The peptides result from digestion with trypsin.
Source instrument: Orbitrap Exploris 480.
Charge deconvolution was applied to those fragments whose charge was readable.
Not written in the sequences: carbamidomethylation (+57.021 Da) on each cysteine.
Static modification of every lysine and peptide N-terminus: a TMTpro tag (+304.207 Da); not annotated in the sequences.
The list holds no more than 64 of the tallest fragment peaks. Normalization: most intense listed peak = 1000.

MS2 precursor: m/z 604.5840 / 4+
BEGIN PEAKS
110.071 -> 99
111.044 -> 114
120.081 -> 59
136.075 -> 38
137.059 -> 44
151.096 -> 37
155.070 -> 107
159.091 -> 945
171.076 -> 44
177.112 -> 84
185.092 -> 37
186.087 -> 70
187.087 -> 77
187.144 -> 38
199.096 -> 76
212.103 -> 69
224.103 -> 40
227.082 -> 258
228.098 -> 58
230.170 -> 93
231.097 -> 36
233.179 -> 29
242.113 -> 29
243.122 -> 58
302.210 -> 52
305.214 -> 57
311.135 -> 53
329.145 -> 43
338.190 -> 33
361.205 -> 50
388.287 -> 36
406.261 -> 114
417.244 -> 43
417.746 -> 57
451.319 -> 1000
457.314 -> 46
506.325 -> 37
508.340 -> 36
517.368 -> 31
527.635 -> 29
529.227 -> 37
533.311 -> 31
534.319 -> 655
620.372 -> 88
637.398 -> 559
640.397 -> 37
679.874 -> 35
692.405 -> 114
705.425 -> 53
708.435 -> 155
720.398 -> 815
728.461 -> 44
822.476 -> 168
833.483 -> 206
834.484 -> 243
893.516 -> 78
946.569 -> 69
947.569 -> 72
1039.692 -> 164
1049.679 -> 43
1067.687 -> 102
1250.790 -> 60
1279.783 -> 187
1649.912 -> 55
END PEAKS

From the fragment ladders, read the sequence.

The precursor appears at m/z 604.5840 with charge 4+; its neutral mass is 2414.307 Da.

y ions: C-terminus first, starting mass water plus a proton (19.018):
y1 451.319: +432.301 = K(+304.21)
y2 637.398: +186.079 = W
y3 708.435: +71.037 = A
y4 822.476: +114.041 = N
y5 893.516: +71.040 = A
Last y ion to MH+: 1521.80 = a gap that this step does not resolve

With a proton (1.007) as the starting point, the b ladder from the N-terminus reads:
b1 406.261: +405.254 = T with the terminal +304.21
b2 534.319: +128.058 = Q
b3 720.398: +186.079 = W
b4 833.483: +113.085 = L/I
b5 946.569: +113.086 = L/I

Across the two ladders, b 946.569 to the complement of y 893.516: 576.24 = a gap that this step does not resolve

Partial sequence: TQWLL(576.24 Da)ANAWK. Mass does not tell L from I, so L stands for either.

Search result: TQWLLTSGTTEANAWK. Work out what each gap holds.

Gap 576.24 -> TSGTTE (576.239)
Total: 2414.309 Da calculated, 2414.307 Da from the precursor.

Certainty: almost certain, 99%
Peaks accounted for: 159.091 -> imm W | 186.087 -> internal-AN | 231.097 -> internal-TE | 305.214 -> tag ion | 406.261 -> b1 | 451.319 -> y1 | 506.325 -> a2 | 534.319 -> b2 | 620.372 -> y2-NH3 | 637.398 -> y2 | 692.405 -> a3 | 708.435 -> y3 | 720.398 -> b3 | 822.476 -> y4 | 833.483 -> b4 | 893.516 -> y5 | 946.569 -> b5 | 947.569 -> b5 M+1